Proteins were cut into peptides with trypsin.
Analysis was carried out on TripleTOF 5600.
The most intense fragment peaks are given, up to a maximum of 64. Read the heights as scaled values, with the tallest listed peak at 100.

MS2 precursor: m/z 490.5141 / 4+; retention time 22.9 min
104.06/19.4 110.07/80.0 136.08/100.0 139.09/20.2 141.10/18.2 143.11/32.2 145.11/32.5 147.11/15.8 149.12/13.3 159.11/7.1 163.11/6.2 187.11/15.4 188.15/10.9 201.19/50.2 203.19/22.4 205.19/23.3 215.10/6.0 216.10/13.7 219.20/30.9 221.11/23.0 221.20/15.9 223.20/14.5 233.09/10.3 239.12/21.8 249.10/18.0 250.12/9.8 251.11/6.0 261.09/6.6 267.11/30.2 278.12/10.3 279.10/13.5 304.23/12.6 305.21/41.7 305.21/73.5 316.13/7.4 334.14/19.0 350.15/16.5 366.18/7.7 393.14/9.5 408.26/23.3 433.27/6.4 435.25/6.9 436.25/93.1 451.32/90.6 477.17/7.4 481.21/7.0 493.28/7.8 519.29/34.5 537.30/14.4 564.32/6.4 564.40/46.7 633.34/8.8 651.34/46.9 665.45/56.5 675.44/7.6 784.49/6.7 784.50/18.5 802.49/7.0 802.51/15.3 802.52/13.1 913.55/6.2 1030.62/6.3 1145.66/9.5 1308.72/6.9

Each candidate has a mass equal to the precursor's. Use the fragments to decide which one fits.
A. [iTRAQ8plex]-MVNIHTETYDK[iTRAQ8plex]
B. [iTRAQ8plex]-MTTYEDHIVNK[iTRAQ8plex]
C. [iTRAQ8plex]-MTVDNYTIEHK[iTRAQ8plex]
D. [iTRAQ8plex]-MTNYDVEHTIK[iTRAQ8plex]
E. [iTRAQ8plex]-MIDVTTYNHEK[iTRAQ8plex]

Candidate D, [iTRAQ8plex]-MTNYDVEHTIK[iTRAQ8plex]. b and y ions matched: 2 for A, 3 for B, 3 for C, 10 for D and 2 for E.

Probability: 99%
Marked peaks: imm. M at 104.06, imm. H at 110.07, imm. Y at 136.08, internal-DV-CO at 187.11, internal-DV at 215.10, internal-HT at 239.12, internal-NY-CO at 250.12, internal-NY at 278.12, intact tag at 305.21, internal-NYD at 393.14, a1 at 408.26, b1 at 436.25, y1 at 451.32, b2-H2O at 519.29, b2 at 537.30, y7-H2O²⁺ at 564.32, y2 at 564.40, b3-H2O at 633.34, b3 at 651.34, y3 at 665.45, y4-H2O at 784.50, y4 at 802.51, y5-H2O at 913.55, y6 at 1030.62, y7 at 1145.66, y8 at 1308.72